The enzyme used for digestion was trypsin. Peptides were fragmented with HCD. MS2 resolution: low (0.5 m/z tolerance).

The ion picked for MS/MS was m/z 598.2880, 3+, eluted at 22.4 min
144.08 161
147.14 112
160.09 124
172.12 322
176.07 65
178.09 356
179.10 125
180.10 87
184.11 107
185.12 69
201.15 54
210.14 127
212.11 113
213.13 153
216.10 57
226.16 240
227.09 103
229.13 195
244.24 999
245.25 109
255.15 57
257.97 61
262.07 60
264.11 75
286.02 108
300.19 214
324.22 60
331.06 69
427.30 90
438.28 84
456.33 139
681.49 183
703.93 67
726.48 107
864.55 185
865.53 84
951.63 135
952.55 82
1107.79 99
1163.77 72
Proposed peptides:
1. [+57.0215]-GGGASPDSPNSKPQPDPK - 75%
Peak annotations:
  144.08 a_2
  147.14 y_1
  172.12 b_2
  201.15 a_3
  212.11 b_3-NH3
  226.16 y_2-H2O
  229.13 b_3
  244.24 y_2
  300.19 b_4
  438.28 y_4-H2O
  456.33 y_4
  681.49 y_6
  703.93 y_13++